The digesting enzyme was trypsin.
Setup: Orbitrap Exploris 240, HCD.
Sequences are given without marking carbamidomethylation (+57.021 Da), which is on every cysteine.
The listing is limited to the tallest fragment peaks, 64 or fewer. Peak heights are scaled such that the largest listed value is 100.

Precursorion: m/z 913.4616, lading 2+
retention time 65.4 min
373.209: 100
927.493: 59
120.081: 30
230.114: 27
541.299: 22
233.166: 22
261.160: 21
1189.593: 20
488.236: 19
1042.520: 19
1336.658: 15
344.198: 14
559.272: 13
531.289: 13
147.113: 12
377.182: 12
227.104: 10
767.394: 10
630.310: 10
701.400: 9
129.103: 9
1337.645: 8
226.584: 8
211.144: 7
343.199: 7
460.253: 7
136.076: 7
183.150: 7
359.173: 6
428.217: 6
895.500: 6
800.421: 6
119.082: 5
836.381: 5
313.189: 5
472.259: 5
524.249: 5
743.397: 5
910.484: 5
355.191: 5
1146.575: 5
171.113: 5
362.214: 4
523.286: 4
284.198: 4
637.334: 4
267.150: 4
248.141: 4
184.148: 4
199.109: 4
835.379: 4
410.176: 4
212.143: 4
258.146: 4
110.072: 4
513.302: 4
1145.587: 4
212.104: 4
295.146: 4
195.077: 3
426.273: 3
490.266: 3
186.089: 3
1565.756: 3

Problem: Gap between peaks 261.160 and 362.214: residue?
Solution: A gap of 101.054 fits threonine (T), residue mass 101.048.

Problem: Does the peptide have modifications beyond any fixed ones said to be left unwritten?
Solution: No, nothing to report.

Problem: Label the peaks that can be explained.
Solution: 147.113 (y1 +K), 460.253 (y4 +NAQ), 531.289 (y5 +A), 701.400 (y7 +GI), 927.493 (y9 +PE), 1042.520 (y10 +D), 1189.593 (y11 +F), 1336.658 (y12 +F), 1565.756 (y14 +TQ), 261.160 (b2 +IF), 362.214 (b3 +T), 490.266 (b4 +Q), 637.334 (b5 +F), 129.103 (y1-H2O), 258.146 (y2-NH3), 344.198 (b3-H2O), 472.259 (b4-H2O), 233.166 (a2), 359.173 (int(FTQ-H2O)), 377.182 (int(FTQ)), 524.249 (int(FTQF)), 120.081 (imm(F))

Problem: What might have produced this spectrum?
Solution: IFTQFFDPEGIANAQK, probability 0.99

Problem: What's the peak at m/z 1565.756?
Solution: The peak at m/z 1565.756 is y14: the last 14 residues (TQFFDPEGIANAQK), charge 1+.

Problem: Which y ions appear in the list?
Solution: y1, y4, y5, y7, y9, y10, y11, y12 and y14.

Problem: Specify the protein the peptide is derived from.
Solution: (thale cress) hypothetical protein (AT9943_LOCUS2847, A0A7G2DZ50), residues 109 to 124 (other genes whose proteins hold it: 1).

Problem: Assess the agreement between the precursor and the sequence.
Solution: By calculation the m/z is 913.4596, which means an error of +2.2 ppm.